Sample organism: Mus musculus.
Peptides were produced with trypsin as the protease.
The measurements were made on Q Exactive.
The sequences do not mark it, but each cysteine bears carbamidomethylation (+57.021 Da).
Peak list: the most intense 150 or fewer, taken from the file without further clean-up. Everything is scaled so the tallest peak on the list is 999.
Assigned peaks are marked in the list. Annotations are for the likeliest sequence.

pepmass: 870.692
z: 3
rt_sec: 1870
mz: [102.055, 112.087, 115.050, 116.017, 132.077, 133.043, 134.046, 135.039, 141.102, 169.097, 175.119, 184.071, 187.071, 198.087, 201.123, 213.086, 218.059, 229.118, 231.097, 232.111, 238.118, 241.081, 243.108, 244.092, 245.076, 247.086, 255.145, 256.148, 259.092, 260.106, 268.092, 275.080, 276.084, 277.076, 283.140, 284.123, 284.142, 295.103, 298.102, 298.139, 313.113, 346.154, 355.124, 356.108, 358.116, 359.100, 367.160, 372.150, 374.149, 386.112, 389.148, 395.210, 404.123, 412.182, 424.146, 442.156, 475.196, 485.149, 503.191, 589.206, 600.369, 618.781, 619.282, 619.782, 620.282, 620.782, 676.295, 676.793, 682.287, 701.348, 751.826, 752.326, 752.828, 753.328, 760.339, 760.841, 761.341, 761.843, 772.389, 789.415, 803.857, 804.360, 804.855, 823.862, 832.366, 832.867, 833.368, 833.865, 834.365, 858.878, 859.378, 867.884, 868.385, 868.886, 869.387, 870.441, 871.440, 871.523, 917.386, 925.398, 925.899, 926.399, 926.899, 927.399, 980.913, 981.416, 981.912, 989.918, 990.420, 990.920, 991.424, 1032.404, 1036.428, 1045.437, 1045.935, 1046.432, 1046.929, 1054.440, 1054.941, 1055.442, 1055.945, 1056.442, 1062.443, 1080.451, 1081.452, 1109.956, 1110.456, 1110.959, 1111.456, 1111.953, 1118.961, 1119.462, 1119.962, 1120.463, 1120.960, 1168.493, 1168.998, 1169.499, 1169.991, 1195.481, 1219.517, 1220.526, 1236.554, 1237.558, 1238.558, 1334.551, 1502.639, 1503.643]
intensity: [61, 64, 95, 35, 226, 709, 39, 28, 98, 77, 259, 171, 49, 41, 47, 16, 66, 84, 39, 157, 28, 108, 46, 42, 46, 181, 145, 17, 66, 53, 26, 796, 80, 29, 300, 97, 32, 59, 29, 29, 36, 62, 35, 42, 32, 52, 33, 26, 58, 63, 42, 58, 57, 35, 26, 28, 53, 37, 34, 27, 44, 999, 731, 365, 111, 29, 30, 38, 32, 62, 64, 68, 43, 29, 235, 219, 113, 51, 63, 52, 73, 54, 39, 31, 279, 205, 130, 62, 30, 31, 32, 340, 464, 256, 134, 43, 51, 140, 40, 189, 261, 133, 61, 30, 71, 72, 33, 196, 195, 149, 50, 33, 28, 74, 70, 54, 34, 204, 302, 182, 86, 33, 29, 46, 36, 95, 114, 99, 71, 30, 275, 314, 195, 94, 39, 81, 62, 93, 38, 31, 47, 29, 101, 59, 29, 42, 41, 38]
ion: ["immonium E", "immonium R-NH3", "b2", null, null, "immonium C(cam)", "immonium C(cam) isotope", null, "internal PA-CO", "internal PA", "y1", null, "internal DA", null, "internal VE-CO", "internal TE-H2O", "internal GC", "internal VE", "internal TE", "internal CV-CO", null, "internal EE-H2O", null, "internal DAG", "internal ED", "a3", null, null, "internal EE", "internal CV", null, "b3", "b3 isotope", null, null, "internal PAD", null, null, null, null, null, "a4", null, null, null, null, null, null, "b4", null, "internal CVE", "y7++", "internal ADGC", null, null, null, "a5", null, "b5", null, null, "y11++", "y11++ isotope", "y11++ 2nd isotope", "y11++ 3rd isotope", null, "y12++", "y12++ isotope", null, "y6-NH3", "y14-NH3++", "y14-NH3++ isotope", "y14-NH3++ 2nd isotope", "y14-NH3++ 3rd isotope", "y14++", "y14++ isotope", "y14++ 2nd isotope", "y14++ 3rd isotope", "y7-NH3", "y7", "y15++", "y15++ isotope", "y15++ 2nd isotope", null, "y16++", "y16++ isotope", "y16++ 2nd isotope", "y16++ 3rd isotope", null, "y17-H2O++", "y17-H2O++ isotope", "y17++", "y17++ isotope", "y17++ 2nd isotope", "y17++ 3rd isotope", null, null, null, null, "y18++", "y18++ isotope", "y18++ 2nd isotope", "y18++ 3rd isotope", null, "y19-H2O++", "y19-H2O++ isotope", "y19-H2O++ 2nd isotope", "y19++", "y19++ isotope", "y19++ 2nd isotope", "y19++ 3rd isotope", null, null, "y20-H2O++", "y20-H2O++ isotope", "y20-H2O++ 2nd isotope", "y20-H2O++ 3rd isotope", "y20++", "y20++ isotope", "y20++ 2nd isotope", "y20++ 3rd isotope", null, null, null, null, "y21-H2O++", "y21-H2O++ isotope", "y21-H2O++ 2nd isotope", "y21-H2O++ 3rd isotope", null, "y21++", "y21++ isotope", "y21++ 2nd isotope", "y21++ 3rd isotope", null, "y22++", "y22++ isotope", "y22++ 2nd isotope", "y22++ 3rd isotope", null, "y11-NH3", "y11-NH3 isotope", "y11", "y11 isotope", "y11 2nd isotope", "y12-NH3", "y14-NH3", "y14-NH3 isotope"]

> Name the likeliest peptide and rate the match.
* GGCVEEEDAGSPADGCTEAGGCLRR: 99%

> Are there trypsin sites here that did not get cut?
missed=1; after R24.

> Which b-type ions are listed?
b2, b3, b4 and b5.

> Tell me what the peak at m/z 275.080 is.
The ion b3 gives the peak at m/z 275.080; it corresponds to the first 3 residues (GGC), charge 1+.

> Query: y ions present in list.
y1, y7, y11, y12, y14, y15, y16, y17, y18, y19, y20, y21 and y22.